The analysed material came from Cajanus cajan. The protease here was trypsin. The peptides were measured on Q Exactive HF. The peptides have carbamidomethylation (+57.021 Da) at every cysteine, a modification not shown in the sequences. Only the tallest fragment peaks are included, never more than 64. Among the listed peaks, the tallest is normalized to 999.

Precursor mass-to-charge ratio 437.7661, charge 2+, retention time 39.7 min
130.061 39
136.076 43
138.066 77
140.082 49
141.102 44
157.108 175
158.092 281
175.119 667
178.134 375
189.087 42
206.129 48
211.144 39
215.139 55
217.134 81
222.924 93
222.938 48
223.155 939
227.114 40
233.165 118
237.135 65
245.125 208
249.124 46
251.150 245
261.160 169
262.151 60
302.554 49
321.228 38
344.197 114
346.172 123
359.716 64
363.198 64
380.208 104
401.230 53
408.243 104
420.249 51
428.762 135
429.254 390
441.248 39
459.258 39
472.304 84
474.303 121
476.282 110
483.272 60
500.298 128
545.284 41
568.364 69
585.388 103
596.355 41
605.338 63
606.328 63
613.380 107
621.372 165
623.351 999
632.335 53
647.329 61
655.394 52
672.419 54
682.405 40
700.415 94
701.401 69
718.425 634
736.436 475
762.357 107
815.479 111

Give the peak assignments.
175.119  y1 +R
262.151  y2 +S
474.303  y4 +VL
621.372  y5 +F
718.425  y6 +P
359.716  y6²⁺
401.230  b3 +RPF
500.298  b4 +V
613.380  b5 +L
700.415  b6 +S
157.108  y1-H2O
158.092  y1-NH3
245.125  y2-NH3
701.401  y6-NH3
237.135  b2-NH3
483.272  b4-NH3
596.355  b5-NH3
682.405  b6-H2O
472.304  a4
585.388  a5
672.419  a6
428.762  prec-H2O²⁺
429.254  prec-NH3²⁺
344.197  int. PFV

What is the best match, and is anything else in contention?
RPFVLSR (prob. 99%)
Likely also present: HIFLTSR, 2+, precursor 437.25. Ions: b2 251.150, y3 363.198, y4 476.282, y5 623.351, y6 736.436